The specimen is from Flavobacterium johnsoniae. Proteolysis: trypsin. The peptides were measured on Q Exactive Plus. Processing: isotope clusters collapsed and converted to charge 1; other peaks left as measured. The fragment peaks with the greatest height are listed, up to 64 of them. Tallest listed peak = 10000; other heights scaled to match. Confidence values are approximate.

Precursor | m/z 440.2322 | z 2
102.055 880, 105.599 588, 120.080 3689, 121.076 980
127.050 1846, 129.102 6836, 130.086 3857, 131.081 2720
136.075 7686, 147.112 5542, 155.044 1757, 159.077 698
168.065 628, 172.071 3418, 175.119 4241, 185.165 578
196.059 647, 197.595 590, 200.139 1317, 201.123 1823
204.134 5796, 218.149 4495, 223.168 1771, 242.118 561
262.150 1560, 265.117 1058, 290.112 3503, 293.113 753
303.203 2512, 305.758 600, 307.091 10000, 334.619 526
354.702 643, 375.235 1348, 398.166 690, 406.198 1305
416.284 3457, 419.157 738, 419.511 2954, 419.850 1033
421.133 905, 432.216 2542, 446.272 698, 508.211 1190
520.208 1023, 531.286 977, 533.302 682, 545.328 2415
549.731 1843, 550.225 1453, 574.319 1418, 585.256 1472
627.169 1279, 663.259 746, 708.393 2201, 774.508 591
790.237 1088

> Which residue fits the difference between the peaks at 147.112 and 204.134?
Observed difference: 57.022. Matching residue: glycine (G). Residue mass: 57.021.

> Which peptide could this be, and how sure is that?
* GNYELVGK | very strong

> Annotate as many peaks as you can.
102.055 is Imm-E, 129.102 is y1-18, 130.086 is y1-17, 136.075 is Imm-Y, 147.112 is y1, 155.044 is b2-17, 172.071 is b2, 204.134 is y2, 303.203 is y3, 354.702 is y6(2+), 406.198 is internal-YEL, 416.284 is y4, 545.328 is y5, 708.393 is y6

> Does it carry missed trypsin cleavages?
No missed sites.

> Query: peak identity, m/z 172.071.
m/z 172.071 corresponds to b2, i.e. the first 2 residues (GN), charge 1+.

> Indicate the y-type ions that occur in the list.
y1, y2, y3, y4, y5 and y6.